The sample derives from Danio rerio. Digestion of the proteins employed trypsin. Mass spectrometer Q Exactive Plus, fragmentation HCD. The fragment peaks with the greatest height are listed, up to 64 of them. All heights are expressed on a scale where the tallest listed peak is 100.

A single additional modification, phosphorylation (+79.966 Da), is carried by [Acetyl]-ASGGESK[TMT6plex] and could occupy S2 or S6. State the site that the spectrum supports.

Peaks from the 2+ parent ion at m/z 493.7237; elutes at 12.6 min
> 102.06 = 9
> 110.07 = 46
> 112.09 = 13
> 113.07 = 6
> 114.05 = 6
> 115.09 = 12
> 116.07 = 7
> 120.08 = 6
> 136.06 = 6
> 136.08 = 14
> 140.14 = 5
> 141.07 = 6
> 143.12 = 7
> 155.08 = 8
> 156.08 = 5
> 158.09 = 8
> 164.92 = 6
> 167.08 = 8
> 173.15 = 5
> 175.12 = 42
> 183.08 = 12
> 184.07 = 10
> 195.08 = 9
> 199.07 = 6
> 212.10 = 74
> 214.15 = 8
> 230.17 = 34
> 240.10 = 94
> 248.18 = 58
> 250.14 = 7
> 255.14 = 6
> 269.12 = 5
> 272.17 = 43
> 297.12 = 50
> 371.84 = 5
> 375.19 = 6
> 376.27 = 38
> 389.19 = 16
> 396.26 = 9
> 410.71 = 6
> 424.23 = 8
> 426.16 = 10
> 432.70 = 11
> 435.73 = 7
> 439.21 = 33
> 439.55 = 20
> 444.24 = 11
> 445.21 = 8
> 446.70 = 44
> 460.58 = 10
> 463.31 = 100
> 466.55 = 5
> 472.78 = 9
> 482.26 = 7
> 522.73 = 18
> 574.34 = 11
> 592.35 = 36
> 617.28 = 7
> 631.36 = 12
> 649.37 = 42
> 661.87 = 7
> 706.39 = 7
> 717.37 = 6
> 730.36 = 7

It is S2, and not S6, that fits y2+ at 463.31, y3+ at 592.35 and y4+ at 649.37. Localized to S2: [Acetyl]-AS[Phospho]GGESK[TMT6plex].

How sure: 0.99
Fragment annotation: y2+ 463.31, b3-H3PO4+ 240.10, b4-H3PO4+ 297.12, y4+ 649.37, y1+ 376.27, y3+ 592.35, tag ion 230.17, b2-H3PO4+ 183.08, y4-H2O+ 631.36, y3-H2O+ 574.34, b5-H3PO4+ 426.16, imm. E 102.06, y5+ 706.39, b1+ 114.05